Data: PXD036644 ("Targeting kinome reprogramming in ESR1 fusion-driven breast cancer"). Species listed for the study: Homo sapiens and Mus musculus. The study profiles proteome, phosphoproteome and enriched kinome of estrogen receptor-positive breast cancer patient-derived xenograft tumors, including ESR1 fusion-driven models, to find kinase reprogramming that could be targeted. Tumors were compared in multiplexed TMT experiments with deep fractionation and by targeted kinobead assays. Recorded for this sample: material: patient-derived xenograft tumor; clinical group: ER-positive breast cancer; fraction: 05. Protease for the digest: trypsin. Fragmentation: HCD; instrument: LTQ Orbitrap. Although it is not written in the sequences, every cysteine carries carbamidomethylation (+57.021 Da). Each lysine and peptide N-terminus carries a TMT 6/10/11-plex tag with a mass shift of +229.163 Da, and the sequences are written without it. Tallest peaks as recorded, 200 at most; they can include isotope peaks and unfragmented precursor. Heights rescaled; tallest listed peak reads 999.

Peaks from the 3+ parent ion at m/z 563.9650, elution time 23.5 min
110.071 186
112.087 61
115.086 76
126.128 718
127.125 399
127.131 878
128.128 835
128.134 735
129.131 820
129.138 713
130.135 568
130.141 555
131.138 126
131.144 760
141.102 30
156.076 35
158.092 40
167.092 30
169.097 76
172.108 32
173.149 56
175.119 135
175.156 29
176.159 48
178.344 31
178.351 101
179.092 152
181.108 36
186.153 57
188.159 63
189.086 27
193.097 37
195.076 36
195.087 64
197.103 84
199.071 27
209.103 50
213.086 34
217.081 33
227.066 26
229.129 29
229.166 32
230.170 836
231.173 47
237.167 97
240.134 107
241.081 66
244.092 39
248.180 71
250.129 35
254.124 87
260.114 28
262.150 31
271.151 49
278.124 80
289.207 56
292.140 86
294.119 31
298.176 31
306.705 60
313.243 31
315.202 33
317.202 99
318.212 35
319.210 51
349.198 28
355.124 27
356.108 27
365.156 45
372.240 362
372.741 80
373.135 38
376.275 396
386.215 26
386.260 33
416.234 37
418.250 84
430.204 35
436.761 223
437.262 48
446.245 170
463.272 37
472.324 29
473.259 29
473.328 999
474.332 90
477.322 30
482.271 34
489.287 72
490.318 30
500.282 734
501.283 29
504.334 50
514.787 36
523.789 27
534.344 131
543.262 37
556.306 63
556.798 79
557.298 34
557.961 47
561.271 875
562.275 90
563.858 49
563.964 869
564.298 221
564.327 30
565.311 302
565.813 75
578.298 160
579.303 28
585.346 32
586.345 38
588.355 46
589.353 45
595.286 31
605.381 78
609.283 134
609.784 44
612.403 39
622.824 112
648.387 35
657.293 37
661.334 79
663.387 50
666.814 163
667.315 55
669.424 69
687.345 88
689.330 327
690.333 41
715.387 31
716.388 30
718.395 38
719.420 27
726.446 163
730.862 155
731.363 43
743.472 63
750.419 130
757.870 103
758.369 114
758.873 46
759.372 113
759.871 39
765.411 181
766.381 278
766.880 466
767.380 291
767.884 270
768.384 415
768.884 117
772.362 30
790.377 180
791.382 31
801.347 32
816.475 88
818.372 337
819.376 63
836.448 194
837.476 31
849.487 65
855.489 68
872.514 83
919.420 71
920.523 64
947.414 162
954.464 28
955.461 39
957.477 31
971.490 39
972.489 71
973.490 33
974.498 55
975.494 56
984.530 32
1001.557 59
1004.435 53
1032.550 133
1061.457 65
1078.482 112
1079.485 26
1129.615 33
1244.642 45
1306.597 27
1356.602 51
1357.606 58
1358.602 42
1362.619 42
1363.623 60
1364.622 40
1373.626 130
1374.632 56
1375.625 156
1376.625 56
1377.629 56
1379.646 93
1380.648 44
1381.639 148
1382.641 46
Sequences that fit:
1) SEDQEEGGRPK (99%)
Modified residues: only the fixed ones; Elemental formula: C64[13C]8H118N18[15N]2O26; Calculated mass: 1688.8735 Da; Bonds covered: 10 of 10; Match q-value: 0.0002; Source protein: E3 ubiquitin-protein ligase ZNF598 (ZNF598, Q86UK7); Order not shown by the fragments: none
Peak annotations: 376.28 y1; 473.33 y2; 237.17 y2^2; 743.47 y5; 372.24 y5^2; 872.51 y6; 436.76 y6^2; 1001.56 y7; 1129.62 y8; 1244.64 y9; 622.82 y9^2; 687.35 y10^2; 317.20 b1; 446.25 b2; 561.27 b3; 689.33 b4; 818.37 b5; 947.41 b6; 1004.44 b7; 1061.46 b8; 609.28 b9^2; 612.40 y3-NH3; 306.71 y3-NH3^2; 669.42 y4-NH3; 726.45 y5-NH3; 855.49 y6-NH3; 984.53 y7-NH3; 556.31 y8-H2O^2; 556.80 y8-NH3^2; 543.26 b3-H2O; 801.35 b5-NH3; 289.21 a1; 418.25 a2; 661.33 a4; 790.38 a5; 919.42 a6; 557.96 precursor-H2O^3; 563.96 precursor^3; 244.09 int. EGG; 271.15 int. GGR; 355.12 int. EDQ-H2O; 373.14 int. EDQ; 112.09 immonium R-NH3; 230.17 whole tag; 126.13 tag reporter; 127.13 tag reporter; 127.13 tag reporter; 128.13 tag reporter; 128.13 tag reporter; 129.13 tag reporter; 129.14 tag reporter; 130.14 tag reporter; 130.14 tag reporter; 131.14 tag reporter; 131.14 tag reporter; 231.17 whole tag M+1; 372.74 y5^2 M+1; 437.26 y6^2 M+1; 474.33 y2 M+1; 557.30 y8-NH3^2 M+1; 562.28 b3 M+1; 564.30 precursor^3 M+1; 609.78 b9^2 M+1; 690.33 b4 M+1; 791.38 a5 M+1; 819.38 b5 M+1